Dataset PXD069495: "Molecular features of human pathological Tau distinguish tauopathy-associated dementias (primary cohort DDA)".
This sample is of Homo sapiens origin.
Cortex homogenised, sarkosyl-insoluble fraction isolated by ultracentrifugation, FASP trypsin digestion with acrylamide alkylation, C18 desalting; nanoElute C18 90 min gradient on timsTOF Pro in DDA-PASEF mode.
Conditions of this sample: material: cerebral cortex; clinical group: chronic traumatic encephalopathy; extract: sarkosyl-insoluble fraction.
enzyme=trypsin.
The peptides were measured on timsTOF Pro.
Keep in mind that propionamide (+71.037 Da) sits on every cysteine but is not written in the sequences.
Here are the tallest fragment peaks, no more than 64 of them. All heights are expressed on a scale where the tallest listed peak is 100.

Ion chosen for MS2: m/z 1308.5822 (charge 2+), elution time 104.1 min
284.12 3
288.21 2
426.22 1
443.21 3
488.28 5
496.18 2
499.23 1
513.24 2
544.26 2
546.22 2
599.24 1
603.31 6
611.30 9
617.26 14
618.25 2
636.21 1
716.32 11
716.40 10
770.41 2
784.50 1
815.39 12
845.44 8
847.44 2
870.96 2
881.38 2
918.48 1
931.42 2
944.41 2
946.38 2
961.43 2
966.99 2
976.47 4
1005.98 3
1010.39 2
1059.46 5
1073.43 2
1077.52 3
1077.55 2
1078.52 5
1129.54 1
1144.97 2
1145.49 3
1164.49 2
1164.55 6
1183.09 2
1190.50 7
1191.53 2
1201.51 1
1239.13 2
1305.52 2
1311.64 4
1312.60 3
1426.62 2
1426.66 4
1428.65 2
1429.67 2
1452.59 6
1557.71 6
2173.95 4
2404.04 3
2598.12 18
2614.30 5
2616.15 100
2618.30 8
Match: DVLDCVVDEMDFSTMELDEALR - firm, 99%
Molecular formula: C109H174N26O42S3
Monoisotopic mass: 2615.1441 Da
Mass error: +2.2 ppm
Share of listed intensity explained: 66%
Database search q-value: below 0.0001
From protein: IQ motif and SEC7 domain-containing protein 1 (IQSEC1, Q6DN90)
Species: Homo sapiens
Neutral mass: 2615.150 Da
Residues whose order the peaks leave open: D1-V2, L3-D4, D8-E9, E19-A20, L21-R22
Assignments:
m/z 2616.15: prec
m/z 617.26: b_5
m/z 815.39: b_7
m/z 716.32: b_6
m/z 716.40: y_6
m/z 845.44: y_7
m/z 1190.50: b_10
m/z 1452.59: b_12
m/z 603.31: y_5
m/z 1164.55: y_10
m/z 1557.71: y_13
m/z 1059.46: b_9
m/z 488.28: y_4
m/z 976.47: y_8
m/z 1311.64: y_11
m/z 2173.95: y_18
m/z 1426.66: y_12
m/z 1077.52: y_9
m/z 443.21: b_4
m/z 288.21: y_2
m/z 1305.52: b_11
m/z 1201.51: y_20++
m/z 599.24: b_5-H2O